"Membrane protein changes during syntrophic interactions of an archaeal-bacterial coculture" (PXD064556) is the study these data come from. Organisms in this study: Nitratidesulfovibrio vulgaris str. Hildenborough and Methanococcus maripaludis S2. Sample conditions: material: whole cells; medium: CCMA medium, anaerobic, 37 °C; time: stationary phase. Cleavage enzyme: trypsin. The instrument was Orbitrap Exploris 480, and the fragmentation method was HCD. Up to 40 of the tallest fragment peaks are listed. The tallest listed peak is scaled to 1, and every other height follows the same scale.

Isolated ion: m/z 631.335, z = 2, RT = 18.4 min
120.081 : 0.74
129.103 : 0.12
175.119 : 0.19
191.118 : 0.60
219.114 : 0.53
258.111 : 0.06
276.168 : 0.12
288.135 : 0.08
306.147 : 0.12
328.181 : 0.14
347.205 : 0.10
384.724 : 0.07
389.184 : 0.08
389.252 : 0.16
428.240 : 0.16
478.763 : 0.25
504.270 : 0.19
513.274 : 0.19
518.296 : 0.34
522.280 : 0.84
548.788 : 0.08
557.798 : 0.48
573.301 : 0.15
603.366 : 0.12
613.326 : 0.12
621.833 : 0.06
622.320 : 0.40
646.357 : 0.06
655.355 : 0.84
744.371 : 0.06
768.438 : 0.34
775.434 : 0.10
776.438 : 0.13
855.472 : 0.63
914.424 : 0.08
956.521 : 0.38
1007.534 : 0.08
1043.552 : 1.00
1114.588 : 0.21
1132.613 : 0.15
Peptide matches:
1. FASTSLHELTR | 99%
PTMs: none
Chemical formula: C55H88N16O18
Share of listed intensity explained: 82%
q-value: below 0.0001
Protein match: Iron-sulfur cluster-binding protein (DVU_1782, Q72B56)
Residues: 458-468
Assignments: 175.119 -> y1, 276.168 -> y2, 389.252 -> y3, 518.296 -> y4, 655.355 -> y5, 328.181 -> y5^2+, 768.438 -> y6, 384.724 -> y6^2+, 855.472 -> y7, 428.240 -> y7^2+, 956.521 -> y8, 478.763 -> y8^2+, 1043.552 -> y9, 522.280 -> y9^2+, 1114.588 -> y10, 557.798 -> y10^2+, 219.114 -> b2, 306.147 -> b3, 744.371 -> b7, 513.274 -> y9-H2O^2+, 548.788 -> y10-H2O^2+, 288.135 -> b3-H2O, 389.184 -> b4-H2O, 191.118 -> a2, 120.081 -> immonium F